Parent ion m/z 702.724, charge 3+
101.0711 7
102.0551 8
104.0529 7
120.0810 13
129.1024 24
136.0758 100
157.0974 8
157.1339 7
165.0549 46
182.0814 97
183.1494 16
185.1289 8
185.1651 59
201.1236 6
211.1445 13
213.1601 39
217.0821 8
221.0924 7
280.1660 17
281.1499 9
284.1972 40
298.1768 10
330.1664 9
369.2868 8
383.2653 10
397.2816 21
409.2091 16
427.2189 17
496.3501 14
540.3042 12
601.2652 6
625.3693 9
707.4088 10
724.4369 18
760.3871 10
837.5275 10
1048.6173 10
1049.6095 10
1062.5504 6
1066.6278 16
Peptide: VIALVNNLGATPLSELYGVY
ID confidence: very likely, 90%
Other contenders: none close
Mods: none
Elemental formula: C98H156N22O29
Explained intensity: 83%
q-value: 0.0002
Observed mass: 2105.150 Da
Cleavage: one end was not made by the enzyme
Marked peaks: 102.0551 immonium E; 129.1024 int(GV-CO); 136.0758 immonium Y; 157.0974 int(GV); 157.1339 int(IA-CO); 182.0814 y1; 183.1494 int(PL-CO); 185.1289 int(IA); 185.1651 a2; 201.1236 int(LS); 211.1445 int(PL); 213.1601 b2; 217.0821 int(SE); 221.0924 int(YG); 280.1660 int(PLS-H2O); 281.1499 y2; 284.1972 b3; 298.1768 int(PLS); 330.1664 int(LSE); 369.2868 a4; 397.2816 b4; 427.2189 int(PLSE); 496.3501 b5; 540.3042 int(PLSEL); 707.4088 b7-NH3; 724.4369 b7; 837.5275 b8; 1048.6173 b11-H2O; 1049.6095 b11-NH3; 1066.6278 b11

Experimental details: Enzyme used for proteolysis: trypsin. Fragmentation method: HCD.